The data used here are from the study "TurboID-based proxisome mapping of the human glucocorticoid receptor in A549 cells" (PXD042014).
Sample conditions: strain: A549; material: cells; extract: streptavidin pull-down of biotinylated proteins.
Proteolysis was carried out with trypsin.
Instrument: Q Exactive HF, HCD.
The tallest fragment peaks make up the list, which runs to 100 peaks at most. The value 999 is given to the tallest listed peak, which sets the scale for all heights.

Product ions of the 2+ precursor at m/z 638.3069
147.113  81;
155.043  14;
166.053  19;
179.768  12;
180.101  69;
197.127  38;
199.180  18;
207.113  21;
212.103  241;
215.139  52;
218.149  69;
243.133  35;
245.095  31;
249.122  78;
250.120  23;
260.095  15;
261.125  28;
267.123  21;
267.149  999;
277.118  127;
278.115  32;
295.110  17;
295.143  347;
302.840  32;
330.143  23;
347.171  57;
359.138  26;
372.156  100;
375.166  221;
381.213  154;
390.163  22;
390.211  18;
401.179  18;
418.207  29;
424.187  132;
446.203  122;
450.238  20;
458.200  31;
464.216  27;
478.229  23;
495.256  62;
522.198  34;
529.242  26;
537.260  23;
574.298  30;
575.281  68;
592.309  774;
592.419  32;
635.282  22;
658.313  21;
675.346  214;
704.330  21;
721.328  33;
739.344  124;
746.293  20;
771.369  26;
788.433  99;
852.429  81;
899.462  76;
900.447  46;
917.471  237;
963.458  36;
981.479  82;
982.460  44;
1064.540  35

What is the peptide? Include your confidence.
1. FFEIM[+15.9949]PNYAK: 99%

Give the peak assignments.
{"y1": 147.11, "y2": 218.15, "y3": 381.21, "y4": 495.26, "y5": 592.31, "y6": 739.34, "y7": 852.43, "y8": 981.48, "b2": 295.14, "b3": 424.19, "y4-17": 478.23, "y5-17": 575.28, "y6-64": 675.35, "y7-64": 788.43, "y7-17(2+)": 418.21, "y8-64": 917.47, "y8-18": 963.46, "y9-64": 1064.54, "a2": 267.15, "int PN": 212.10, "int EI-28": 215.14, "int EI": 243.13, "int M[+15.9949]P": 245.10, "int FE-28": 249.12, "int NY-28": 250.12, "int IM[+15.9949]": 261.13, "int FE": 277.12, "int NY": 278.12, "int M[+15.9949]PN": 359.14, "int PNY": 375.17, "int PNYA": 446.20, "int M[+15.9949]PNY": 522.20}

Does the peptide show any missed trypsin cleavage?
Zero missed sites.

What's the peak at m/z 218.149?
Ion y2 is the peak at m/z 218.149: the last 2 residues (AK), charge 1+.

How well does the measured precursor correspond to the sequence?
Taking 638.3075 as the calculated m/z, the error equals -1.0 ppm.